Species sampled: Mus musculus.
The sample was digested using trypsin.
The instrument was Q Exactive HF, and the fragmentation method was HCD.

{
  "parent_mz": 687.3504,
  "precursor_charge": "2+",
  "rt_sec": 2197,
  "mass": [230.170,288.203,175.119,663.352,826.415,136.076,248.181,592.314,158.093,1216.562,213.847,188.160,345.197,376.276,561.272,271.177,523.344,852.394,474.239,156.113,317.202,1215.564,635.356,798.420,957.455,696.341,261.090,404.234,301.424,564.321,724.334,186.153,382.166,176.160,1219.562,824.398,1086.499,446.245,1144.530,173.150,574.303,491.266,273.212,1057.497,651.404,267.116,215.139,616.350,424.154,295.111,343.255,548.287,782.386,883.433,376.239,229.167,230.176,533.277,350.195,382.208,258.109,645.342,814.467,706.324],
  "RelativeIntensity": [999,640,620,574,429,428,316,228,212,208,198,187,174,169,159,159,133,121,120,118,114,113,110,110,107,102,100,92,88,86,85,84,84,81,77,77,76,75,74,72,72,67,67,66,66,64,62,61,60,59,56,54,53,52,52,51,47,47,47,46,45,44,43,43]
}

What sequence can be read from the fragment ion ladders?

The precursor is at m/z 687.3504, its charge is 2+, and its neutral mass is 1372.686 Da.

y series | from C-terminus | start H2O + H+ (19.018):
y1 175.119: +156.101 = R
y2 288.203: +113.084 = L/I
y4 548.287: +260.084 = tentatively E + M, order unknown
y6 782.386: +234.099 = tentatively A + Y, or F + S, or H + P, order unknown
y7 883.433: +101.047 = T
y9 1057.497: +174.064 = maybe S + S
Remaining mass between the last y ion and MH+: 316.20 = S with the terminal +229.16

In the b series, reading runs from the N-terminus and begins at a proton (1.007):
b1 317.202: +316.195 = S with the terminal +229.16
b2 404.234: +87.032 = S
b3 491.266: +87.032 = S
b4 592.314: +101.048 = T
b5 663.352: +71.038 = A
b6 826.415: +163.063 = Y
b7 957.455: +131.040 = M
b8 1086.499: +129.044 = E
Taking water and the last b ion from MH+ leaves 269.18 = tentatively L/I + R, order unknown

The match is the peptide [TMT6plex]-SSSTAYMELR. Its calculated mass is 1372.686 Da. Caveat: nothing in these steps tells L from I.

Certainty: 0.99
Peak labels: {"175.119": "y1", "288.203": "y2", "548.287": "y4", "782.386": "y6", "883.433": "y7", "1057.497": "y9", "317.202": "b1", "404.234": "b2", "491.266": "b3", "592.314": "b4", "663.352": "b5", "826.415": "b6", "957.455": "b7", "1086.499": "b8", "158.093": "y1-NH3", "271.177": "y2-NH3", "574.303": "b4-H2O", "645.342": "b5-H2O", "376.239": "a2", "564.321": "a4", "635.356": "a5", "798.420": "a6", "261.090": "int. ME", "267.116": "int. YM-CO", "295.111": "int. YM", "424.154": "int. YME", "136.076": "Imm-Y", "230.170": "whole tag"}
Apparently also in the isolation window: [TMT6plex]-DESYQFK[TMT6plex] [z=2] - y1 376.276, b2 474.239, y2 523.344, b3 561.272, y3 651.404, b4 724.334, y4 814.467, b5 852.394